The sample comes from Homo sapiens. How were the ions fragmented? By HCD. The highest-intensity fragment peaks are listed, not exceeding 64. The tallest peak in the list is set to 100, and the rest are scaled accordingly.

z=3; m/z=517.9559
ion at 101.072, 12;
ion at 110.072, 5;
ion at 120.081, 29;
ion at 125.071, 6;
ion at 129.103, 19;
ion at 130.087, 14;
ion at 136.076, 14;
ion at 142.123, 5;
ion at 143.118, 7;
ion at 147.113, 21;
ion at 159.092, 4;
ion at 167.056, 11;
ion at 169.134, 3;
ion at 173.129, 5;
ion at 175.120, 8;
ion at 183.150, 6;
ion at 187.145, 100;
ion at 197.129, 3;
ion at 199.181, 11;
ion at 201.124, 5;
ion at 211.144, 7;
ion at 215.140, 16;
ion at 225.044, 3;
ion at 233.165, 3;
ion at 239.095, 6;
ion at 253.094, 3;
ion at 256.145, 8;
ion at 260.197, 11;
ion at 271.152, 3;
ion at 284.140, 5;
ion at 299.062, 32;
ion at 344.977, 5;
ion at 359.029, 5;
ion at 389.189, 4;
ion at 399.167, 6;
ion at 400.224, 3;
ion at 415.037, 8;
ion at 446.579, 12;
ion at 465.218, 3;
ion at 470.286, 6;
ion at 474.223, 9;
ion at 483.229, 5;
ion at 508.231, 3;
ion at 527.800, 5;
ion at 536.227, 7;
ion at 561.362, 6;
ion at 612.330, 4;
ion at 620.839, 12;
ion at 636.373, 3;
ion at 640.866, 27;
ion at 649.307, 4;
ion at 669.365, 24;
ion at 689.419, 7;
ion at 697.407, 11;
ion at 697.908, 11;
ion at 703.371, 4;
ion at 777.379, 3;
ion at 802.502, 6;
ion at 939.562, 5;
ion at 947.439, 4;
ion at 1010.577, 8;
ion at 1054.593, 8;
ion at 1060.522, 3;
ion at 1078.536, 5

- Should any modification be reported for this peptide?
  No reportable modification.

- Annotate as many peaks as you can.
  y1 (147.113) | y2 (260.197) | y3 2+ (187.145) | y5 (561.362) | y6 (689.419) | y7 (802.502) | y8 (939.562) | y8 2+ (470.286) | y9 (1054.593) | y9 2+ (527.800) | y10 2+ (620.839) | y11 2+ (669.365) | y11 3+ (446.579) | b2 (215.140) | b9 (1078.536) | y1-H2O (129.103) | y1-NH3 (130.087) | y10-NH3 2+ (612.330) | b2-H2O (197.129) | b9-H2O (1060.522) | internal LP-CO (183.150) | internal LP (211.144) | internal DH (253.094) | internal PW-CO (256.145) | internal PW (284.140) | internal PWD (399.167) | internal PWDH (536.227) | internal PWDHI (649.307) | imm. Q (101.072) | imm. H (110.072) | imm. W (159.092)

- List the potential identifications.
  TLPWDHIQSTLLK, probability 0.99